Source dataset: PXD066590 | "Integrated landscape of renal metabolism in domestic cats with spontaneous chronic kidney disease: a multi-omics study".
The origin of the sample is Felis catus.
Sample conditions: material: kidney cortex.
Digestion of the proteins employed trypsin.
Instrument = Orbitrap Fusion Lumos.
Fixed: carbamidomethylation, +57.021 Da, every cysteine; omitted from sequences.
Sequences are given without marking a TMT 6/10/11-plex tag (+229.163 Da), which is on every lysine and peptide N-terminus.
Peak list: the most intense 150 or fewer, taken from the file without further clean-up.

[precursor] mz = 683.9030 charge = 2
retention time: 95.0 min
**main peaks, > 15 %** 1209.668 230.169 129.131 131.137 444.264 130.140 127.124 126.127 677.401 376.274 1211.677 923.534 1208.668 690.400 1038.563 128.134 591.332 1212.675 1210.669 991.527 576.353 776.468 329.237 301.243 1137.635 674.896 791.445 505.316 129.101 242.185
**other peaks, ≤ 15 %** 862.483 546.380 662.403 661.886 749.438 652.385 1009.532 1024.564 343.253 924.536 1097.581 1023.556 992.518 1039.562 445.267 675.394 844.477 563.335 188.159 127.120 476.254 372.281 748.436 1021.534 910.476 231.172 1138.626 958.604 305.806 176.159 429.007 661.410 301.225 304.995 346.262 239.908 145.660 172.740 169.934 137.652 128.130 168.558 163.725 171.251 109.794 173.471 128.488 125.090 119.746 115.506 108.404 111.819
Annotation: 126.127 reporter ion, 127.120 reporter ion, 127.124 reporter ion, 128.130 reporter ion, 128.134 reporter ion, 129.131 reporter ion, 130.140 reporter ion, 131.137 reporter ion, 230.169 intact tag, 231.172 intact tag 13C, 301.243 a(1), 329.237 b(1), 376.274 y(1), 444.264 b(2), 445.267 b(2) 13C, 505.316 y(2), 563.335 a(3), 576.353 y(3), 591.332 b(3), 662.403 a(4), 674.896 p-H2O++, 675.394 p-H2O++ 13C, 677.401 y(4), 690.400 b(4), 776.468 y(5), 791.445 b(5), 844.477 b(6)-H2O, 862.483 b(6), 923.534 y(6), 924.536 y(6) 13C, 991.527 b(7), 1021.534 y(7)-NH3, 1038.563 y(7), 1039.562 y(7) 13C
Leading candidate: VDFVTAEK
Estimated confidence: very high, 99%
Monoisotopic mass: 1365.7910 Da
Error: +0.4 ppm
From protein: Phosphoglycerate kinase (PGK1, A0ABI7VS88)
Location: 284-291
Measured neutral mass: 1365.791 Da